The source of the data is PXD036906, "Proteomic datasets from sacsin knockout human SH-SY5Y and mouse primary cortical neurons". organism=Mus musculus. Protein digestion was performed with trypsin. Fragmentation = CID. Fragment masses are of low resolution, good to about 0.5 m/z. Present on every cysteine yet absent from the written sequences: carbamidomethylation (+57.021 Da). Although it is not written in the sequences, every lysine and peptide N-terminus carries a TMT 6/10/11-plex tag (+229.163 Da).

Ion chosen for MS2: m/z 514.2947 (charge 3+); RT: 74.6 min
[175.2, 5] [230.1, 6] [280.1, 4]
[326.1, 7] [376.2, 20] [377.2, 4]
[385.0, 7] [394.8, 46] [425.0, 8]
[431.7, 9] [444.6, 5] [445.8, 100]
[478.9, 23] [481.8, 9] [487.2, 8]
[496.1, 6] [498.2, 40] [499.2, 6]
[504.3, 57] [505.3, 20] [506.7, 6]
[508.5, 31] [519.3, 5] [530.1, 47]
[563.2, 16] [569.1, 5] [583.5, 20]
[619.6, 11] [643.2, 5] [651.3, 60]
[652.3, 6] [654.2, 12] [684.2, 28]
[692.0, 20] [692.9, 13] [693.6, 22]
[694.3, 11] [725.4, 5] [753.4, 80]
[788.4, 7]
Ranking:
* GYGFVHFQK (99%)
Modified residues: only the fixed ones; Calculated mass: 1539.8604 Da; Explained intensity: 60%; Cleavages seen: 5 of 8; Protein's organism: Mus musculus
Fragment assignments:
b6 2+ 445.8
b5 753.4
y3 651.3
y2 504.3
y4 2+ 394.8
parent-H2O 3+ 508.5
y1 376.2
y2 isotope 505.3
b8 2+ 583.5
b4 654.2
y2-NH3 487.2
y4 788.4
y3 2+ 326.1
y3 isotope 652.3
b7 2+ 519.3